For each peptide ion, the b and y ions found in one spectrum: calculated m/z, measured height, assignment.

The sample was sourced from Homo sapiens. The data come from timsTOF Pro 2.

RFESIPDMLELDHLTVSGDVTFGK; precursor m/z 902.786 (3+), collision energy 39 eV
433.219 49 b3
452.250 98 y4
545.273 78 b9(2+)
551.319 72 y5
633.336 85 b5
666.337 96 b11(2+)
723.367 59 y7
744.888 96 y14(2+)
792.380 64 b13(2+)
810.399 50 y8
845.415 58 b7
848.922 56 b14(2+)
899.446 34 b15(2+)
909.468 56 y9
931.472 81 y17(2+)
948.980 89 b16(2+)
976.456 62 b8
992.496 70 b17(2+)
1010.515 44 y10
1078.520 100 b19(2+)
1123.599 53 y11
1178.578 53 b21(2+)
1218.582 69 b10
1331.666 58 b11
1446.693 54 b12

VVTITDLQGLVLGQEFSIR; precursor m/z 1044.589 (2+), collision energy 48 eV
300.192 52 b3
375.235 34 y3
413.276 40 b4
522.303 81 y4
629.350 29 b6
651.346 27 y5
742.435 37 b7
836.426 100 y7
870.493 24 b8
927.515 50 b9
949.510 50 y8
1040.599 23 b10
1048.579 21 y9
1139.667 19 b11
1161.663 11 y10
1218.684 9 y11
1346.743 17 y12
1459.827 21 y13

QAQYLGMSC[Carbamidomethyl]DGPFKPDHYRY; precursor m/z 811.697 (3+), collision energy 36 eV
328.162 64 b3
489.743 68 y7(2+)
491.225 37 b4
501.246 46 y3
604.309 44 b5
638.305 36 y4
640.315 50 y10(2+)
697.828 45 y11(2+)
753.331 26 y5
792.371 28 b7
821.359 41 y13(2+)
850.384 23 y6
886.880 58 y14(2+)
898.393 26 b16(2+)
915.390 100 y15(2+)
971.932 41 y16(2+)
978.479 11 y7
1053.464 83 y17(2+)
1117.493 41 y18(2+)
1153.012 34 y19(2+)

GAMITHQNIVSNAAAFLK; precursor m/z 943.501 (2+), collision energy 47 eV
260.106 60 b3
260.197 73 y2
407.265 47 y3
474.238 100 b5
611.297 70 b6
620.377 54 y6
739.356 52 b7
821.452 16 y8
853.398 36 b8
920.520 39 y9
966.483 50 b9
1065.551 40 b10
1147.647 59 y11
1412.765 51 y13

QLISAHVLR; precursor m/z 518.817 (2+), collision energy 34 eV
288.203 22 y2
355.234 27 b3
387.271 21 y3
524.330 23 y4
595.367 25 y5
650.362 20 b6
682.399 82 y6
795.484 100 y7
908.568 16 y8

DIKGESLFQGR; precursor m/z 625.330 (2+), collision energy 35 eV
357.213 8 b3
360.199 14 y3
414.235 10 b4
507.267 7 y4
543.277 8 b5
620.352 11 y5
630.309 9 b6
707.383 22 y6
743.393 15 b7
836.426 13 y7
890.462 8 b8
893.448 100 y8
1018.520 1 b9
1021.543 19 y9
1075.542 4 b10

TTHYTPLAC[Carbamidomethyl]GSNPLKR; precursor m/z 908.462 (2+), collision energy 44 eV
503.225 100 b4
513.351 43 y4
604.273 40 b5
701.325 76 b6
771.447 49 y7
814.409 69 b7
885.446 69 b8
931.478 88 y8
1002.515 64 y9
1115.599 25 y10
1212.652 61 y11
1303.574 9 b12
1313.699 39 y12
1476.763 83 y13

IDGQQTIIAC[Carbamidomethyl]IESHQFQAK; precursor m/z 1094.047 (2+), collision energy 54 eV
229.118 57 b2
346.208 67 y3
493.277 74 y4
542.257 73 b5
621.336 88 y5
756.389 58 b7
758.394 62 y6
845.426 61 y7
940.510 38 b9
974.469 100 y8
1100.541 8 b10
1247.584 50 y10
1318.621 47 y11
1694.817 22 b15

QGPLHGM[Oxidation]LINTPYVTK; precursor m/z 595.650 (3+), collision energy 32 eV
304.176 100 y5(2+)
347.229 42 y3
354.700 74 y6(2+)
425.716 37 b8(2+)
468.263 77 y8(2+)
510.292 46 y4
607.345 95 y5
708.393 72 y6
769.395 51 b14(2+)
800.432 69 y14(2+)
822.436 49 y7
850.424 33 b8
935.520 60 y8
1048.604 27 y9

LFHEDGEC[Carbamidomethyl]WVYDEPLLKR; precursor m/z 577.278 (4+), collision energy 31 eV
313.721 78 y5(2+)
494.695 86 b8(2+)
517.287 69 y8(2+)
529.382 51 y4
566.822 73 y9(2+)
626.435 65 y5
642.288 53 b5
659.861 100 y10(2+)
699.310 68 b6
755.477 46 y6
828.352 75 b7
870.504 42 y7